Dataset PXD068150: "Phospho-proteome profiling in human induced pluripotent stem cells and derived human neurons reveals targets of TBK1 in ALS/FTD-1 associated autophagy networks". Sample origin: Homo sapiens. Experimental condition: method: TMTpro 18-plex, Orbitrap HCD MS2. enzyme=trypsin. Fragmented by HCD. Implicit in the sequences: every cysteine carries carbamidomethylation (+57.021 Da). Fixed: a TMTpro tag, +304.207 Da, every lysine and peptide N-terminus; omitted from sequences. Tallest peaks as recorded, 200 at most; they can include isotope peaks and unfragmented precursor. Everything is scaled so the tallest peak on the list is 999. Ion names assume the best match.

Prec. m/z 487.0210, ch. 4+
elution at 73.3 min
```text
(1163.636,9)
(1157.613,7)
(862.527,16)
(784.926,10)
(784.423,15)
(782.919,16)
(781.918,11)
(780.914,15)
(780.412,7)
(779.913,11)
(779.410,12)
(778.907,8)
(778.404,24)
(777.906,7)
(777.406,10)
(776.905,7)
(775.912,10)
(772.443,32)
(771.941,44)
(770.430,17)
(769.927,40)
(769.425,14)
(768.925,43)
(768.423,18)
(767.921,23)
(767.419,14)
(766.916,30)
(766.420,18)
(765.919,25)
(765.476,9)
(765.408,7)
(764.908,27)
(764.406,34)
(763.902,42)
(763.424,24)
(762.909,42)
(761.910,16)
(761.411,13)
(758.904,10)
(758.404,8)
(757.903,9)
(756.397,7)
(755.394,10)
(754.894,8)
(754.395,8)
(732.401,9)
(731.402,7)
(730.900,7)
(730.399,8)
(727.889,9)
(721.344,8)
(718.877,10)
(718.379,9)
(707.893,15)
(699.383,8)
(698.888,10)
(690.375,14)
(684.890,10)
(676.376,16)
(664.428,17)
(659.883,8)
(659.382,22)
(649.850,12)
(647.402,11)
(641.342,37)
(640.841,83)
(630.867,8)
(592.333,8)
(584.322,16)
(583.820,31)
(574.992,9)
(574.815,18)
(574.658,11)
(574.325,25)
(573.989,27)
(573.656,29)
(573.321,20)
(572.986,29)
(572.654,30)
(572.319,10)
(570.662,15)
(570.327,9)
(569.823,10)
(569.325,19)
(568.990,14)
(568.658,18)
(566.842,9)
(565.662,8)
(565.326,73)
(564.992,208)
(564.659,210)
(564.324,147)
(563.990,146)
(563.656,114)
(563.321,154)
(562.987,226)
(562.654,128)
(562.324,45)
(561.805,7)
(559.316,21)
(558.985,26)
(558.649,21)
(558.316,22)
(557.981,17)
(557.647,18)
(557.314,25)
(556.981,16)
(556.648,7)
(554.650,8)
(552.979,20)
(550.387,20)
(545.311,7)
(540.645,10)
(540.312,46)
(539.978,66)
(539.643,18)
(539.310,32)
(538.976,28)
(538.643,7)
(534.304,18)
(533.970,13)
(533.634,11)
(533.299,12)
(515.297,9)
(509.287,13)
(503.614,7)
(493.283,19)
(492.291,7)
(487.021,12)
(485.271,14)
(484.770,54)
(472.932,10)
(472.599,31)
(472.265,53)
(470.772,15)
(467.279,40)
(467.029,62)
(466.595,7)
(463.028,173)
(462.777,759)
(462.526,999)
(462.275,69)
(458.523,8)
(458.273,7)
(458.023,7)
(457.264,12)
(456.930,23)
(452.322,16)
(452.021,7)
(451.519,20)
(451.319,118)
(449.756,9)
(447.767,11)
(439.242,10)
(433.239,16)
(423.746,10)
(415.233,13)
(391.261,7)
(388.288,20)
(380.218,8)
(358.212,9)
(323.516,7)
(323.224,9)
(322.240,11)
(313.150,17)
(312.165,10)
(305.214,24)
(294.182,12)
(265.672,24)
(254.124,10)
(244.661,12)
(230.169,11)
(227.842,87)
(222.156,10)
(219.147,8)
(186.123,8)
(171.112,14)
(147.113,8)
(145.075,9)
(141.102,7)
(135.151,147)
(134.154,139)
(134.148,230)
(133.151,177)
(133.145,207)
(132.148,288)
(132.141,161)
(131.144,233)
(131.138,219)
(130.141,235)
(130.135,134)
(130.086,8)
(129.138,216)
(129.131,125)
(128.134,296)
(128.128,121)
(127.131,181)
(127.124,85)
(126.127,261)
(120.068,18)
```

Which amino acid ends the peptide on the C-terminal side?
Lysine, i.e. K.

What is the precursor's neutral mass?
1944.055 Da, calculated as (m/z − 1.00728) × 4.

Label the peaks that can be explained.
462.526 prec-H3PO4++++ | 462.777 prec-H3PO4++++ isotope | 128.134 reporter | 132.148 reporter | 126.127 reporter | 130.141 reporter | 131.144 reporter | 134.148 reporter | 131.138 reporter | 129.138 reporter | 133.145 reporter | 127.131 reporter | 133.151 reporter | 463.028 prec-H3PO4++++ 2nd isotope | 132.141 reporter | 135.151 reporter | 134.154 reporter | 130.135 reporter | 129.131 reporter | 128.128 reporter | 451.319 y1 | 127.124 reporter | 305.214 cleaved tag | 265.672 b2-H3PO4++ | 659.382 y9++ | 550.387 y2 | 493.283 b6-H3PO4++ | 664.428 y3 | 313.150 int PTN | 452.322 y1 isotope | 862.527 y5 | 415.233 b5-H3PO4++ | 294.182 b3-H3PO4++ | 487.021 prec++++ | 647.402 y3-NH3 | 698.888 b10-H3PO4++ | 566.842 y7++ | 765.476 y4 | 358.212 b4-H3PO4++ | 630.867 y8++ | 659.883 y9++ isotope | 592.333 b8-H3PO4++

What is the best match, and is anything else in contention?
S[+79.9663]RGQNRPTNVK
P(correct): 0.99

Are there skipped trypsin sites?
1, on the C-terminal side of R2.